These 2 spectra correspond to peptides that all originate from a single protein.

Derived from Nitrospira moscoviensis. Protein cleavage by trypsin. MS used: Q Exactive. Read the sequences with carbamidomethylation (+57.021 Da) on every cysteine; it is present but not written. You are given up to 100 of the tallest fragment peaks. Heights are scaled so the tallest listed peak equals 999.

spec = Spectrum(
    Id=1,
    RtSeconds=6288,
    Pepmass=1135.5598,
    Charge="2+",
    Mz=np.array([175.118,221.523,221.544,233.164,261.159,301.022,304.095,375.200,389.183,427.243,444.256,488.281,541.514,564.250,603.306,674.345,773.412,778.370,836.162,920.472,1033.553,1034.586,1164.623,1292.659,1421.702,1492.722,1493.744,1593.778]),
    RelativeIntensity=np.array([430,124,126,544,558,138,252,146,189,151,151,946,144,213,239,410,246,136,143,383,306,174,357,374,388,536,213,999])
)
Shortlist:
#1 LFMGDITAEQMLFVADLAER, confident
Annotated peaks:
ion	m/z
y1	175.118
y3	375.200
y4	488.281
y5	603.306
y6	674.345
y7	773.412
y8	920.472
y9	1033.553
y10	1164.623
y11	1292.659
y12	1421.702
y13	1492.722
y14	1593.778
b2	261.159
b5	564.250
b7	778.370
a2	233.164
internal MGD	304.095

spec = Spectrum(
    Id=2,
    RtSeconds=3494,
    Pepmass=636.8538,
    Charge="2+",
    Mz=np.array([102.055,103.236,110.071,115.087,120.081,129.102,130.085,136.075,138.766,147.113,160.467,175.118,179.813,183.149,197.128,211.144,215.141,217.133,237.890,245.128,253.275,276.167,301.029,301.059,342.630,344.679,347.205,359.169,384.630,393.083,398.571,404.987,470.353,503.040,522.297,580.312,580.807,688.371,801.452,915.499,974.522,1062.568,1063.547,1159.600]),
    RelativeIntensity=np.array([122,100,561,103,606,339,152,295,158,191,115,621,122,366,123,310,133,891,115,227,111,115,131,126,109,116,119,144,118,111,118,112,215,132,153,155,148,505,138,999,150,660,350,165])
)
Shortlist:
#1 IPFGGISANQLR, confident
Annotated peaks:
ion	m/z
y1	175.118
y6	688.371
y7	801.452
y9	915.499
y10	1062.568
y11^2	580.312
b2	211.144
a2	183.149
internal PF-CO	217.133
internal PF	245.128
internal PFGG	359.169
imm(F)	120.081

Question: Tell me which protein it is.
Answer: Putative Sulfite reductase, contains SirA-like domain (NITMOv2_0334, A0A0K2G838).

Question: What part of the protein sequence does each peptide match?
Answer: IPFGGISANQLR (69-80), LFMGDITAEQMLFVADLAER (357-376).

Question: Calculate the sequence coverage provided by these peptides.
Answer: A total of 32 of 832 residues (4%).